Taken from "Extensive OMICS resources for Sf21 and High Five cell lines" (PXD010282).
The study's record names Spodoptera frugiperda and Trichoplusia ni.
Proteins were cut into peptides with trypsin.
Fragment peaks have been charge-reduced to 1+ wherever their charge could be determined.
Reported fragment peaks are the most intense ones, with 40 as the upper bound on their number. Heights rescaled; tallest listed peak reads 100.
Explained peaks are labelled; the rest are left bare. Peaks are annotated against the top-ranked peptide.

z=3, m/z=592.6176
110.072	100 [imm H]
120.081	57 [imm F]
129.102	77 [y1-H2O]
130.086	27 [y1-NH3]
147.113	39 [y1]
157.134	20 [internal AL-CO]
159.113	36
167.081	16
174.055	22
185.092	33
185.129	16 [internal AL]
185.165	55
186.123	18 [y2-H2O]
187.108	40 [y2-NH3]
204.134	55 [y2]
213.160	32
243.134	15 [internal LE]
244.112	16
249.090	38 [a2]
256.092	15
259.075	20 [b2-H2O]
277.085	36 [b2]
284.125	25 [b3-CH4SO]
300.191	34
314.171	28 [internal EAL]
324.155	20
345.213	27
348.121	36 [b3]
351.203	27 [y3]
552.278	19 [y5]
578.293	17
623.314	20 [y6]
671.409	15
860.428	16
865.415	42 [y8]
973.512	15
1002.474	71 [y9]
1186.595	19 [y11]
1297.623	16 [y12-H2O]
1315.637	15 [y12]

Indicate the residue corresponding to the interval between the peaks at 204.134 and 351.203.
A difference of 147.069 is observed; it matches phenylalanine (F), residue mass 147.068.

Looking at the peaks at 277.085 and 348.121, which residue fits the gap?
That is a gap of 71.036, so it matches alanine (A) (residue mass 71.037).

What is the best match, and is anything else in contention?
M[+15.9949]EALEALHNQASNFGK (99%)

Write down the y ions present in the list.
y1, y2, y3, y5, y6, y8, y9, y11 and y12.

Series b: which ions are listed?
b2 and b3.

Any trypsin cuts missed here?
The peptide contains none.

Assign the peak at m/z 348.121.
The peak at m/z 348.121 comes from b3, that is, the first 3 residues (MEA), charge 1+.